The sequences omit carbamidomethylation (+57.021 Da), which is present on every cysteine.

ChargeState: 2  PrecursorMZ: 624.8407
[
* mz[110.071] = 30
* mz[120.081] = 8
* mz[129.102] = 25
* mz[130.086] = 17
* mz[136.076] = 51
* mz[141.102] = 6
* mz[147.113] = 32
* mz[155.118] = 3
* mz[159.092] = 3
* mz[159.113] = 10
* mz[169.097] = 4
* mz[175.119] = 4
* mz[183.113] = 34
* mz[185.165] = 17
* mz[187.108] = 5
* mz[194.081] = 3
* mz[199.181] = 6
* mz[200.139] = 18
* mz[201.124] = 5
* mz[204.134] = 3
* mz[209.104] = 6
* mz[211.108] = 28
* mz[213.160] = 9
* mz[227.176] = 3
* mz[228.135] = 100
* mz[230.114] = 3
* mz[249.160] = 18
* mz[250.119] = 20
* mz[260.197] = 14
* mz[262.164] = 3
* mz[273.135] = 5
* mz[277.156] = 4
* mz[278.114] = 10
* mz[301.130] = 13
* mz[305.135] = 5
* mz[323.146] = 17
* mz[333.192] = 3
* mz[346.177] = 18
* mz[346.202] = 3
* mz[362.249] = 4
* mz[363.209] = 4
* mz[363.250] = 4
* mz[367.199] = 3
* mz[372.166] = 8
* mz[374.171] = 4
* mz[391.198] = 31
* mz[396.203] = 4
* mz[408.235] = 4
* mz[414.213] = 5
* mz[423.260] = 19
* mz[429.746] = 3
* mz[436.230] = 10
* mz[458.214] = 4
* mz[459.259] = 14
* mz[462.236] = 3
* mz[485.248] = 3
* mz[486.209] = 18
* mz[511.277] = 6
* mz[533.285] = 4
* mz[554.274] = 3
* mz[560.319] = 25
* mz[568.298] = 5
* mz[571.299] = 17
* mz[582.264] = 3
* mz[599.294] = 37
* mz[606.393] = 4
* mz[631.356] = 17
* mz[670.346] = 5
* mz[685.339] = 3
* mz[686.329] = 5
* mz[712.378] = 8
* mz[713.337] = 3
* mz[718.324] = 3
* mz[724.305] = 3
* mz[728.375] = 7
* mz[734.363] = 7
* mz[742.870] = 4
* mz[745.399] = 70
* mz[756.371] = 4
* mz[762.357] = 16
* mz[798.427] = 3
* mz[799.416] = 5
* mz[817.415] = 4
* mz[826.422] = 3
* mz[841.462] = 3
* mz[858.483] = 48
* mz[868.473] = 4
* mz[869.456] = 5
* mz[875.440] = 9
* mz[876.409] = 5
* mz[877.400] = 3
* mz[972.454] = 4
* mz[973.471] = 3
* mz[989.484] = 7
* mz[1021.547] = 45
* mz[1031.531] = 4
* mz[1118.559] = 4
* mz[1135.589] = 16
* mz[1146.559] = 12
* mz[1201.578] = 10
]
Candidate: LNYINAHYLK, probability 0.99
Modifications: none
Precursor mass error: +0.5 ppm
Matched intensity: 67%
Cleavages seen: 9 of 9
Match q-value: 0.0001
Protein match: Glutamate--tRNA ligase (gltX, A0A857DG48)
Position in protein: 317-326
Protein's organism: Dehalobacter restrictus
Precursor neutral mass: 1247.667 Da
Order taken from the database: none
Annotation:
  147.113 y1
  260.197 y2
  423.260 y3
  560.319 y4
  631.356 y5
  745.399 y6
  858.483 y7
  429.746 y7++
  1021.547 y8
  511.277 y8++
  1135.589 y9
  568.298 y9++
  228.135 b2
  391.198 b3
  826.422 b7
  989.484 b8
  129.102 y1-H2O
  130.086 y1-NH3
  728.375 y6-NH3
  841.462 y7-NH3
  1118.559 y9-NH3
  211.108 b2-NH3
  374.171 b3-NH3
  972.454 b8-NH3
  200.139 a2
  798.427 a7
  209.104 int AH
  249.160 int YI-CO
  250.119 int NY-CO
  273.135 int HY-CO
  277.156 int YI
  278.114 int NY
  301.130 int HY
  323.146 int NAH
  372.166 int AHY
  414.213 int HYL
  436.230 int INAH
  462.236 int YINA
  485.248 int AHYL
  486.209 int NAHY
  110.071 immonium H
  136.076 immonium Y

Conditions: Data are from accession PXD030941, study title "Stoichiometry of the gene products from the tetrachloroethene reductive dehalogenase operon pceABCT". The sample was obtained from Dehalobacter restrictus. Cleaved with trypsin. Run on Orbitrap Exploris 480, fragmented with HCD.